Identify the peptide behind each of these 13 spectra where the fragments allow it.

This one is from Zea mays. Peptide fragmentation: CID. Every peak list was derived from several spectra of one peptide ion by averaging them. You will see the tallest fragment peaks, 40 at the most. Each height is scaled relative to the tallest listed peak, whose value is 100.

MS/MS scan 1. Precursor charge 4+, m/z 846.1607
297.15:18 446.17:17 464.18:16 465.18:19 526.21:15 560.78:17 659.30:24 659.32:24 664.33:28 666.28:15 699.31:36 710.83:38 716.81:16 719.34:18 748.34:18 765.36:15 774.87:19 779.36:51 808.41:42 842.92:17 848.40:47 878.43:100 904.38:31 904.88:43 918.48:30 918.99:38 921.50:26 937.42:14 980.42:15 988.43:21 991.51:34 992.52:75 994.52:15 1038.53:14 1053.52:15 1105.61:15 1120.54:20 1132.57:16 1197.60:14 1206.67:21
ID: HPGGDPHVLC(cam)FVDFDNPAQ(deam)ATIALEALQGYK
Est. probability: 60%
Not ruled out: HPGGDPHVLC(cam)FVDFDN(deam)PAQATIALEALQGYK (25%)
Positional isomers that this scan does not fully resolve.
Peak assignments for the leading candidate: [(808.41, "y7"), (921.50, "y8 +L"), (992.52, "y9 +A"), (1105.61, "y10 +I"), (1206.67, "y11 +T"), (464.18, "b5"), (904.38, "b16²⁺"), (988.43, "b18²⁺ +PA"), (446.17, "b5-H2O"), (779.36, "b8-H2O"), (904.88, "b16²⁺ isotope")]

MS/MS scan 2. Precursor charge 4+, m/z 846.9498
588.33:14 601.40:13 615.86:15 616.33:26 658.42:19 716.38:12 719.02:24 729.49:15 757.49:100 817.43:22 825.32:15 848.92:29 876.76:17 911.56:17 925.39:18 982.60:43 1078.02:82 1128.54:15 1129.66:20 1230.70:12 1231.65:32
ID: KVILFGVPGAFTPTC(cam)SNQHVPGFITQAEQLK
Est. probability: 90%
Not ruled out: nothing close
Peak assignments: [(588.33, "y5"), (716.38, "y6 +Q"), (817.43, "y7 +T"), (1231.65, "y11"), (616.33, "y11²⁺"), (1078.02, "y19²⁺"), (719.02, "y19³⁺"), (1128.54, "y20²⁺ +T"), (876.76, "y24³⁺"), (601.40, "b5"), (658.42, "b6 +G"), (757.49, "b7 +V"), (911.56, "b9 +PG"), (982.60, "b10 +A"), (1129.66, "b11 +F"), (1230.70, "b12 +T"), (615.86, "b12²⁺"), (729.49, "a7")]

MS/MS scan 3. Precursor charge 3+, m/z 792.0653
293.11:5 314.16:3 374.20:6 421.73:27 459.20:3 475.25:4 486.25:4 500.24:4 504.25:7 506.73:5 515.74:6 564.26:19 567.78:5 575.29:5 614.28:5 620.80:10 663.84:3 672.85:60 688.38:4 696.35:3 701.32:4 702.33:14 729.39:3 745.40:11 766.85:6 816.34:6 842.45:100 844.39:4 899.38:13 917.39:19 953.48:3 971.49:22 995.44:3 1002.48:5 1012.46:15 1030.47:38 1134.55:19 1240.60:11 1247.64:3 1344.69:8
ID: IEAWNSDTLPIYEPGLDDVVK
Est. probability: 99%
Not ruled out: nothing close
Peak assignments: [(575.29, "y5"), (688.38, "y6 +L"), (745.40, "y7 +G"), (842.45, "y8 +P"), (421.73, "y8²⁺"), (971.49, "y9 +E"), (486.25, "y9²⁺"), (1134.55, "y10 +Y"), (567.78, "y10²⁺"), (1247.64, "y11 +I"), (1344.69, "y12 +P"), (672.85, "y12²⁺"), (729.39, "y13²⁺ +L"), (314.16, "b3 +IEA"), (500.24, "b4 +W"), (614.28, "b5 +N"), (701.32, "b6 +S"), (816.34, "b7 +D"), (917.39, "b8 +T"), (1030.47, "b9 +L"), (1240.60, "b11 +PI"), (953.48, "y9-H2O"), (663.84, "y12-H2O²⁺"), (899.38, "b8-H2O"), (1012.46, "b9-H2O"), (1002.48, "a9"), (293.11, "internal-YE"), (374.20, "internal-PIY"), (459.20, "internal-AWNS")]

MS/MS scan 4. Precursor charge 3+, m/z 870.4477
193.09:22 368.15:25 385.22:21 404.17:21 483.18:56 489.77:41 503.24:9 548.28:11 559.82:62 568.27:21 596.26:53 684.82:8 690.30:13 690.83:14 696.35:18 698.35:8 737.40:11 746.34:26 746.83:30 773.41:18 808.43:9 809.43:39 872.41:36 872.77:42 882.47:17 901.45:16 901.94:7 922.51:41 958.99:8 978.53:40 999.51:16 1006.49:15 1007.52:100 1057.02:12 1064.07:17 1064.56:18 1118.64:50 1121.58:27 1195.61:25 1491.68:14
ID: GYFDIPVDHVYGQPVILDYLASK
Est. probability: 90%
Not ruled out: nothing close
Peak assignments: [(696.35, "y6"), (809.43, "y7 +L"), (922.51, "y8 +I"), (1118.64, "y10 +PV"), (559.82, "y10²⁺"), (958.99, "y17²⁺"), (1007.52, "y18²⁺ +P"), (1064.07, "y19²⁺ +I"), (1121.58, "y20²⁺ +D"), (368.15, "b3 +GYF"), (483.18, "b4 +D"), (596.26, "b5 +I"), (1491.68, "b13"), (746.34, "b13²⁺"), (1006.49, "b18-NH3²⁺"), (193.09, "a2"), (568.27, "a5"), (548.28, "internal-PVDHV"), (746.83, "b13²⁺ isotope"), (1064.56, "y19²⁺ isotope")]

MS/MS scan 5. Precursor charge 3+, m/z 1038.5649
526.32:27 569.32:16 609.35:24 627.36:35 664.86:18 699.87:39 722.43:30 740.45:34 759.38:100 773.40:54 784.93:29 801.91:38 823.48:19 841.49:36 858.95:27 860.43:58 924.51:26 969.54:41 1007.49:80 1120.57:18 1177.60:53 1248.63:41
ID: IIDLATLTGAC(cam)VVALGPSIAGIFTPSDELAK
Est. probability: 90%
Not ruled out: nothing close
Peak assignments: [(759.38, "y7"), (860.43, "y8 +T"), (1007.49, "y9 +F"), (1120.57, "y10 +I"), (1177.60, "y11 +G"), (1248.63, "y12 +A"), (773.40, "y15²⁺ +PSI"), (801.91, "y16²⁺ +G"), (526.32, "b5"), (627.36, "b6 +T"), (740.45, "b7 +L"), (841.49, "b8 +T"), (969.54, "b10 +GA"), (609.35, "b6-H2O"), (722.43, "b7-H2O"), (823.48, "b8-H2O")]

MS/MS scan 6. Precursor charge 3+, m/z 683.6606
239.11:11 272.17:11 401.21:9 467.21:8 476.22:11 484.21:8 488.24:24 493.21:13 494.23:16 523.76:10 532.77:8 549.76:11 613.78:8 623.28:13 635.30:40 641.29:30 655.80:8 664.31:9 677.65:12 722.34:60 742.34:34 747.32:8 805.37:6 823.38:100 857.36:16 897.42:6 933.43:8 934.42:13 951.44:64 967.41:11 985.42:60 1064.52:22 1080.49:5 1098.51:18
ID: HTPGTFTN(deam)QLQTSFSEPR
Est. probability: 95%
Not ruled out: nothing close
Peak assignments: [(272.17, "y2 +PR"), (401.21, "y3 +E"), (488.24, "y4 +S"), (635.30, "y5 +F"), (722.34, "y6 +S"), (823.38, "y7 +T"), (951.44, "y8 +Q"), (476.22, "y8²⁺"), (1064.52, "y9 +L"), (532.77, "y9²⁺"), (239.11, "b2 +HT"), (494.23, "b5 +PGT"), (641.29, "b6 +F"), (742.34, "b7 +T"), (857.36, "b8 +N(deam)"), (985.42, "b9 +Q"), (493.21, "b9²⁺"), (1098.51, "b10 +L"), (549.76, "b10²⁺"), (613.78, "b11²⁺ +Q"), (664.31, "b12²⁺ +T"), (805.37, "y7-H2O"), (933.43, "y8-H2O"), (934.42, "y8-NH3"), (467.21, "y8-H2O²⁺"), (523.76, "y9-H2O²⁺"), (623.28, "b6-H2O"), (967.41, "b9-H2O"), (484.21, "b9-H2O²⁺"), (1080.49, "b10-H2O"), (677.65, "precursor-H2O³⁺")]

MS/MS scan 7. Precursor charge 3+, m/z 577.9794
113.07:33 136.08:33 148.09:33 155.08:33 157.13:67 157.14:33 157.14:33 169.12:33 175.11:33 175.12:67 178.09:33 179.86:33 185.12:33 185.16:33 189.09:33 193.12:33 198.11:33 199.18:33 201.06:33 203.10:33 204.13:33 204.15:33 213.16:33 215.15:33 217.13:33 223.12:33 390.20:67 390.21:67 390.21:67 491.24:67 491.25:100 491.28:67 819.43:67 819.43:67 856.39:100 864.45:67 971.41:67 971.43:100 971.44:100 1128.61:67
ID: IDGLVSGIGTGGTITGTGR
Est. probability: 90%
Not ruled out: nothing close
Peak assignments: [(175.12, "y1 +R"), (390.21, "y4 +GTG"), (491.25, "y5 +T"), (819.43, "y9"), (1128.61, "b13")]

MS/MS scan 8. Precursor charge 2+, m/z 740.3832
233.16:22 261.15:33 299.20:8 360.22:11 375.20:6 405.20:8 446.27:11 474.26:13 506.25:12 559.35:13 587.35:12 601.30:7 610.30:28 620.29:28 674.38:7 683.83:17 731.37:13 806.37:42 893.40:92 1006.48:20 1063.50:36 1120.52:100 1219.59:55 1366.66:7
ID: IFVGGLSWNTTER
Est. probability: 99%
Not ruled out: nothing close
Peak assignments: [(405.20, "y3 +TER"), (506.25, "y4 +T"), (620.29, "y5 +N"), (806.37, "y6 +W"), (893.40, "y7 +S"), (1006.48, "y8 +L"), (1063.50, "y9 +G"), (1120.52, "y10 +G"), (1219.59, "y11 +V"), (610.30, "y11²⁺"), (1366.66, "y12 +F"), (683.83, "y12²⁺"), (261.15, "b2 +IF"), (360.22, "b3 +V"), (474.26, "b5 +GG"), (587.35, "b6 +L"), (674.38, "b7 +S"), (601.30, "y11-H2O²⁺"), (233.16, "a2"), (446.27, "a5"), (559.35, "a6"), (731.37, "precursor-H2O²⁺")]

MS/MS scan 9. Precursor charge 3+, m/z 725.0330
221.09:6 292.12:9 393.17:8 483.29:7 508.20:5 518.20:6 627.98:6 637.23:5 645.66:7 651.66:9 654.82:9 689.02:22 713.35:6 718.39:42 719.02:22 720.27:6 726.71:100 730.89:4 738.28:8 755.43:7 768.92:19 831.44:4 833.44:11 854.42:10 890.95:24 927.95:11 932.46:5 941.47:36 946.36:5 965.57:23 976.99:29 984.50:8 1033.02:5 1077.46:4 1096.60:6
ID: GYATDETPELMPLSHVLATK
Est. probability: 99%
Not ruled out: nothing close
Peak assignments: [(755.43, "y7"), (965.57, "y9 +PL"), (483.29, "y9²⁺"), (1096.60, "y10 +M"), (718.39, "y13²⁺ +PEL"), (768.92, "y14²⁺ +T"), (833.44, "y15²⁺ +E"), (890.95, "y16²⁺ +D"), (941.47, "y17²⁺ +T"), (627.98, "y17³⁺"), (976.99, "y18²⁺ +A"), (651.66, "y18³⁺"), (221.09, "b2 +GY"), (292.12, "b3 +A"), (393.17, "b4 +T"), (508.20, "b5 +D"), (637.23, "b6 +E"), (738.28, "b7 +T"), (1077.46, "b10 +PEL"), (932.46, "y17-H2O²⁺"), (720.27, "b7-H2O"), (946.36, "b9-H2O"), (719.02, "precursor-H2O³⁺")]

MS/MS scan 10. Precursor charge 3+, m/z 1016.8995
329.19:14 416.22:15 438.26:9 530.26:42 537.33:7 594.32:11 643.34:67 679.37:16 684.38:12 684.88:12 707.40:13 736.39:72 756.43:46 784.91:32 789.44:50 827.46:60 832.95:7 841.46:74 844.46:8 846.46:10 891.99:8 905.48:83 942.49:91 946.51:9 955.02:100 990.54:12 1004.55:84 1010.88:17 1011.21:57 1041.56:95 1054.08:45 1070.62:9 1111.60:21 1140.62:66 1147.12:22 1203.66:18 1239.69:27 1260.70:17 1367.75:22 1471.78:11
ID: HTLEIIHLLTDANPIQVVVDAIINSGPR
Est. probability: 99%
Not ruled out: nothing close
Peak assignments: [(329.19, "y3 +GPR"), (416.22, "y4 +S"), (530.26, "y5 +N"), (643.34, "y6 +I"), (756.43, "y7 +I"), (827.46, "y8 +A"), (942.49, "y9 +D"), (1041.56, "y10 +V"), (1140.62, "y11 +V"), (1239.69, "y12 +V"), (1367.75, "y13 +Q"), (684.38, "y13²⁺"), (789.44, "y15²⁺ +PI"), (846.46, "y16²⁺ +N"), (594.32, "b5"), (707.40, "b6 +I"), (844.46, "b7 +H"), (1070.62, "b9 +LL"), (679.37, "b12²⁺ +TDA"), (1471.78, "b13 +N"), (736.39, "b13²⁺"), (784.91, "b14²⁺ +P"), (841.46, "b15²⁺ +I"), (905.48, "b16²⁺ +Q"), (955.02, "b17²⁺ +V"), (1004.55, "b18²⁺ +V"), (1054.08, "b19²⁺ +V"), (1111.60, "b20²⁺ +D"), (1147.12, "b21²⁺ +A"), (1203.66, "b22²⁺ +I"), (832.95, "b15-NH3²⁺"), (946.51, "b17-NH3²⁺"), (1010.88, "precursor-H2O³⁺"), (1011.21, "precursor-NH3³⁺"), (438.26, "internal-PIQV"), (537.33, "internal-PIQVV"), (684.88, "y13²⁺ isotope")]

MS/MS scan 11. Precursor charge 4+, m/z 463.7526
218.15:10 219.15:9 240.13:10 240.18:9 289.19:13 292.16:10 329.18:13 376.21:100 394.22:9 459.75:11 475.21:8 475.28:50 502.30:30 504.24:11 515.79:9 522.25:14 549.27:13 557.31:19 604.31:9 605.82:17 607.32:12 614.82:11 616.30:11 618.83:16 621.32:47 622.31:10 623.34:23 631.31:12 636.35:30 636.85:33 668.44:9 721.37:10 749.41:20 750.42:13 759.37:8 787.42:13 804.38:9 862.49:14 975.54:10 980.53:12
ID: KYTEVKPALTN(deam)MVSAAK
Est. probability: 99%
Not ruled out: nothing close
Peak assignments: [(218.15, "y2 +AK"), (289.19, "y3 +A"), (376.21, "y4 +S"), (475.28, "y5 +V"), (721.37, "y7 +N(deam)M"), (292.16, "b2 +KY"), (522.25, "b4 +TE"), (621.32, "b5 +V"), (749.41, "b6 +K"), (515.79, "b9²⁺ +PAL"), (804.38, "y8-H2O"), (607.32, "y12-H2O²⁺"), (504.24, "b4-H2O"), (604.31, "b5-NH3"), (557.31, "b10-H2O²⁺"), (614.82, "b11-H2O²⁺"), (329.18, "internal-VSAA")]

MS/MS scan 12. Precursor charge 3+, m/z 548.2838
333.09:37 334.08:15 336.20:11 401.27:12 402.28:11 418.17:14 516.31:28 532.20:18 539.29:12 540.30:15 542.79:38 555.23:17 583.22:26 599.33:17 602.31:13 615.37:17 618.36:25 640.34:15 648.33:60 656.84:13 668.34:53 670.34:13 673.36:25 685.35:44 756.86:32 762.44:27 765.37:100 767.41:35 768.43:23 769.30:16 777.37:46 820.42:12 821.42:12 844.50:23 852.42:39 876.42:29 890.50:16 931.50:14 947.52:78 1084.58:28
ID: IC(cam)GDIHGQFVDLLR
Est. probability: 99%
Not ruled out: nothing close
Peak assignments: [(401.27, "y3 +LLR"), (516.31, "y4 +D"), (615.37, "y5 +V"), (762.44, "y6 +F"), (890.50, "y7 +Q"), (947.52, "y8 +G"), (1084.58, "y9 +H"), (542.79, "y9²⁺"), (599.33, "y10²⁺ +I"), (656.84, "y11²⁺ +D"), (685.35, "y12²⁺ +G"), (765.37, "y13²⁺ +C(cam)"), (648.33, "y11-NH3²⁺"), (756.86, "y13-NH3²⁺"), (333.09, "internal-C(cam)GD")]

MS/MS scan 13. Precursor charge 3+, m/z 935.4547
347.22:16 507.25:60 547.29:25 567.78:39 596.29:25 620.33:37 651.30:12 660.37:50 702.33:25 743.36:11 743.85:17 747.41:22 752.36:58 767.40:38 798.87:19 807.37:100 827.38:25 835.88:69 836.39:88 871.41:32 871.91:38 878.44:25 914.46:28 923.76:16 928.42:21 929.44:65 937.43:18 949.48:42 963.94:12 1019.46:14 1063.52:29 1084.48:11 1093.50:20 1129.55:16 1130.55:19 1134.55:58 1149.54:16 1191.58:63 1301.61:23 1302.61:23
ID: HVGPGVLSMANAGPNTN(deam)GSQFFIC(cam)TVK
Est. probability: 85%
Not ruled out: HVGPGVLSMANAGPNTNGSQ(deam)FFIC(cam)TVK (15%)
Positional isomers that this scan does not fully resolve.
Peak assignments for the leading candidate: [(347.22, "y3 +TVK"), (507.25, "y4 +C(cam)"), (620.33, "y5 +I"), (767.40, "y6 +F"), (914.46, "y7 +F"), (1129.55, "y9 +SQ"), (1301.61, "y11 +N(deam)G"), (651.30, "y11²⁺"), (807.37, "y14²⁺ +PNT"), (835.88, "y15²⁺ +G"), (871.41, "y16²⁺ +A"), (928.42, "y17²⁺ +N"), (963.94, "y18²⁺ +A"), (547.29, "b6"), (660.37, "b7 +L"), (747.41, "b8 +S"), (878.44, "b9 +M"), (949.48, "b10 +A"), (1063.52, "b11 +N"), (1134.55, "b12 +A"), (567.78, "b12²⁺"), (1191.58, "b13 +G"), (596.29, "b13²⁺"), (752.36, "b16²⁺ +PNT"), (1019.46, "b21²⁺"), (1149.54, "b23²⁺ +FI"), (798.87, "y14-NH3²⁺"), (827.38, "y15-NH3²⁺"), (743.36, "b16-H2O²⁺"), (743.85, "b16-NH3²⁺"), (1084.48, "b22-NH3²⁺"), (929.44, "precursor-H2O³⁺"), (836.39, "y15²⁺ isotope"), (871.91, "y16²⁺ isotope"), (1130.55, "y9 isotope"), (1302.61, "y11 isotope")]